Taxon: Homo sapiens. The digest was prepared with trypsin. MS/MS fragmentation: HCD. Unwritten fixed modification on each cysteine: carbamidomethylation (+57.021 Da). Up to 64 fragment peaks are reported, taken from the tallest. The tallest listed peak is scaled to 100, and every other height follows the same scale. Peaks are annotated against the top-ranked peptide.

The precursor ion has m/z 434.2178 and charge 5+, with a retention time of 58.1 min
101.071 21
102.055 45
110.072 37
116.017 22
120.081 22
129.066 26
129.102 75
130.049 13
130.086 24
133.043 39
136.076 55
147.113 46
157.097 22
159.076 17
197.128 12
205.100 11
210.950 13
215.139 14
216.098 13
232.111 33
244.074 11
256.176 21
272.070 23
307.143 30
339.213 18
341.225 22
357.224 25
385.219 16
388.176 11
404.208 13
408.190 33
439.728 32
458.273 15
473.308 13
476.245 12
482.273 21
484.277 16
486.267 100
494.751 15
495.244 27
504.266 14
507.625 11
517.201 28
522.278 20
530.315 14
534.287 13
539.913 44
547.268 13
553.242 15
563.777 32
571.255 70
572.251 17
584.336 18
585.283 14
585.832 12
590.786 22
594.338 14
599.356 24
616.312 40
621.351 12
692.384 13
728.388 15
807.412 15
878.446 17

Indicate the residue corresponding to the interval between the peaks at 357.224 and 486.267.
A gap of 129.043 fits glutamate (E), residue mass 129.043.

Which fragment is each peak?
101.07	immonium Q
102.06	immonium E
110.07	immonium H
120.08	b2-NH3^2+
129.10	y1-H2O
130.09	y1-NH3
133.04	immonium C(cam)
147.11	y1
256.18	b2
339.21	b3-H2O
357.22	b3
385.22	y3
404.21	y7^2+
439.73	y8^2+
458.27	a4
486.27	b4
494.75	y9-H2O^2+
495.24	y9-NH3^2+
504.27	y4-H2O
522.28	y4
547.27	y10^2+
590.79	y11^2+
599.36	b5
621.35	y5
692.38	y6
728.39	b6
807.41	y7
878.45	y8

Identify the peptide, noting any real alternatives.
RVTELECVSSQAN[Deamidated]AVHTHK - very high, 99%

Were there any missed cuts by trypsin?
The enzyme failed to cut after R1, giving a count of 1.

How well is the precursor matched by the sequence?
Calc. m/z 434.2170, error +1.8 ppm.